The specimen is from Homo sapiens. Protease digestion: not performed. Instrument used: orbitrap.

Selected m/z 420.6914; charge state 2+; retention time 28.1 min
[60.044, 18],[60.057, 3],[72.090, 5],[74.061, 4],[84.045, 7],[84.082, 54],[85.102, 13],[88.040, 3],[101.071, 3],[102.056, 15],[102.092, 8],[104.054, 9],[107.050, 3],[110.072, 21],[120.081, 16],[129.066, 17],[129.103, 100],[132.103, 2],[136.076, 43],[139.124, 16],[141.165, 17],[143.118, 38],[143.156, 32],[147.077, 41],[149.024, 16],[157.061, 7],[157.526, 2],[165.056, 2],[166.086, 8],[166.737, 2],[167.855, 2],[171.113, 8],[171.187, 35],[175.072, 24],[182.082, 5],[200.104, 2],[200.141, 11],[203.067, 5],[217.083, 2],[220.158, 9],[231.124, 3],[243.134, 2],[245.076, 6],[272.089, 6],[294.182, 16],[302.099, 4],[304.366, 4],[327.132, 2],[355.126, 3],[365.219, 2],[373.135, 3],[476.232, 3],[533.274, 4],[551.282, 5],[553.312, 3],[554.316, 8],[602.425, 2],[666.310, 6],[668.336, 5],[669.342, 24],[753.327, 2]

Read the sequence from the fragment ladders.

Since the precursor at m/z 420.6914 has charge 2+, its neutral mass is 839.368 Da.

y ladder, starting at 19.018 for water plus a proton, read from the C-terminus:
y1 166.086: +147.068 = F
y2 294.182: +128.096 = K
y3 365.219: +71.037 = A
y 551.282: +186.063 = possibly W, or A + D, or E + G
y 666.310: +115.028 = D
Mass difference, last y ion to MH+: 174.07 = possibly A + C, or S + S

That gives {174.07}D{186.063}AKF; these steps do not settle the rest.

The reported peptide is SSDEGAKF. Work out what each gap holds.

174.07 Da is SS, whose residues add up to 174.064.
186.063 Da is EG, whose residues add up to 186.064.
Total: 839.366 Da calculated, 839.368 Da from the precursor.

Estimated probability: 99%
Assignments:
m/z 166.086: y1
m/z 294.182: y2
m/z 365.219: y3
m/z 551.282: y5
m/z 666.310: y6
m/z 175.072: b2
m/z 533.274: y5-H2O
m/z 157.061: b2-H2O
m/z 272.089: b3-H2O
m/z 60.044: a1
m/z 147.077: a2
m/z 302.099: internal DEG
m/z 373.135: internal DEGA
m/z 84.045: E-H2O immonium
m/z 84.082: K-NH3 immonium
m/z 88.040: D immonium
m/z 102.056: E immonium
m/z 120.081: F immonium